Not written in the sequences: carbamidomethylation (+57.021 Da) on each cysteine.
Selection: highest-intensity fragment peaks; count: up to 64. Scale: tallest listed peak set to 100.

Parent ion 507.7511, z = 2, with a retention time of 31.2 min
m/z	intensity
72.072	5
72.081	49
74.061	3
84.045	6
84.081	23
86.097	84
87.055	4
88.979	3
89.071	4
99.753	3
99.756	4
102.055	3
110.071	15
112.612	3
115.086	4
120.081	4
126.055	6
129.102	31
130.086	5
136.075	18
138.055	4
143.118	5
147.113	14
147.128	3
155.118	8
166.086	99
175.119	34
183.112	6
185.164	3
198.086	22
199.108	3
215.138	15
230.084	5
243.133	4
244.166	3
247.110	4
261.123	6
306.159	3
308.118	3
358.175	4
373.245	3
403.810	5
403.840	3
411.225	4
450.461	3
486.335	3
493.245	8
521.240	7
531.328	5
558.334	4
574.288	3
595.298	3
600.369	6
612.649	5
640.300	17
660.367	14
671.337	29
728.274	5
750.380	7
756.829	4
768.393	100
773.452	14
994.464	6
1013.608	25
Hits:
1. VM(+15.99)PPYYTK - 0.99
Bond coverage: 5 of 7
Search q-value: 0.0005
Protein: Spectrin alpha chain (A0A5K4F8H0)
Species: Schistosoma mansoni
Observed mass: 1013.488 Da
Fragment matches: 72.081 = imm(V), 74.061 = imm(T), 84.081 = imm(K-17), 129.102 = y1-18, 130.086 = y1-17, 136.075 = imm(Y), 147.113 = y1, 183.112 = b2-64, 247.110 = b2, 358.175 = int PPY, 411.225 = y3, 521.240 = int PPYY, 574.288 = y4, 671.337 = y5, 750.380 = y6-18, 768.393 = y6

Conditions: Material from Schistosoma mansoni was analysed. Reanalysis of shotgun proteomics data from dissected esophageal fragments of adult Schistosoma mansoni worms, aimed at characterising esophageal gland proteins (such as MEG proteins) as potential vaccine antigens. The original design compared esophageal fragments with the posterior male body as a reference proteome. Recorded for this sample: material: esophageal fragment of adult worm; time: adult, 45 days after mouse infection. The digesting enzyme was trypsin. The data come from Q Exactive HF.